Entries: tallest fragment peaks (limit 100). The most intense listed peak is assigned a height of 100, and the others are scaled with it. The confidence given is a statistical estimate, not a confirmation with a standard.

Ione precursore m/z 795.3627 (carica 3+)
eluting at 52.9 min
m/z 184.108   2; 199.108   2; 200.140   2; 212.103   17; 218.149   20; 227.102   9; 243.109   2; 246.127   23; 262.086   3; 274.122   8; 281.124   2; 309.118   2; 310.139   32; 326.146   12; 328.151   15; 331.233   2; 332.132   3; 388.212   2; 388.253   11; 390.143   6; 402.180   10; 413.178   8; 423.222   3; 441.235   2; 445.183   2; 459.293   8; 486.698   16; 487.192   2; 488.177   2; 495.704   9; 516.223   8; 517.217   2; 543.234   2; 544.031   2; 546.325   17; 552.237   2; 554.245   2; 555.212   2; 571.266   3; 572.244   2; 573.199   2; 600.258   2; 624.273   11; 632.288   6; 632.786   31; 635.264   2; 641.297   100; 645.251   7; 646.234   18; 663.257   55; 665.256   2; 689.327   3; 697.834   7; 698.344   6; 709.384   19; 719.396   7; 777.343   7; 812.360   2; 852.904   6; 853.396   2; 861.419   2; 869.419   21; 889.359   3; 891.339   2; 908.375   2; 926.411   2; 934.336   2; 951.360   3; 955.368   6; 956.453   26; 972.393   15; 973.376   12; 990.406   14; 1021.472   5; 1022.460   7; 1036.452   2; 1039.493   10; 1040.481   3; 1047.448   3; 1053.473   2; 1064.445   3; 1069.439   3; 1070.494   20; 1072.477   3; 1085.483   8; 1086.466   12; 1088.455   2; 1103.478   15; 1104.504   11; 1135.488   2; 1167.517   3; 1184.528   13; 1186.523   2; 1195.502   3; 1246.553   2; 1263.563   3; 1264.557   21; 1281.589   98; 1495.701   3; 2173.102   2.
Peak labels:
  218.149 y2 +AK
  331.233 y3 +I
  388.253 y4 +G
  459.293 y5 +A
  546.325 y6 +S
  709.384 y7 +Y
  869.419 y8 +C[Carbamidomethyl]
  956.453 y9 +S
  1070.494 y10 +N
  1184.528 y11 +N
  1281.589 y12 +P
  641.297 y12^2
  697.834 y13^2 +L
  1495.701 y14 +T
  861.419 y16^2 +PE
  274.122 b2 +C[Carbamidomethyl]I
  402.180 b3 +Q
  516.223 b4 +N
  663.257 b5 +M[Oxidation]
  889.359 b7 +PE
  990.406 b8 +T
  1103.478 b9 +L
  200.140 y2-18
  1053.473 y10-17
  1167.517 y11-17
  1263.563 y12-18
  1264.557 y12-17
  632.288 y12-18^2
  632.786 y12-17^2
  689.327 y13-17^2
  852.904 y16-17^2
  926.411 y17-17^2
  645.251 b5-18
  646.234 b5-17
  972.393 b8-18
  973.376 b8-17
  1039.493 b9-64
  1085.483 b9-18
  1086.466 b9-17
  246.127 a2
  635.264 a5
  184.108 int(PN-28)
  199.108 int(PE-28)
  212.103 int(PN)
  227.102 int(PE)
  243.109 int(QN)
  262.086 int(NM[Oxidation])
  310.139 int(PET-18)
  326.146 int(PNN)
  328.151 int(PET)
  390.143 int(QNM[Oxidation])
  413.178 int(PNNS)
  441.235 int(PETL)
  488.177 int(NM[Oxidation]PE)
Interpretation: C[Carbamidomethyl]IQNM[Oxidation]PETLPNNSC[Carbamidomethyl]YSAGIAK 0.99
Modifications: carbamidomethylation on C1, oxidation on M5 and carbamidomethylation on C14
Theoretical neutral mass: 2383.0607 Da
Mass error: +2.4 ppm
Bonds covered: 17 of 20
Taxon: Homo sapiens
Precursor neutral mass: 2383.066 Da
Stretches of unproven order: C1-I2, P6-E7, A20-K21

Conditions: The sample comes from Homo sapiens. Recorded for this sample: material: exosomes (extracellular vesicles) from AML blasts; clinical group: acute myeloid leukemia; method: LC-MS/MS, Q Exactive. The proteins underwent trypsin digestion. Fragmentation method: HCD.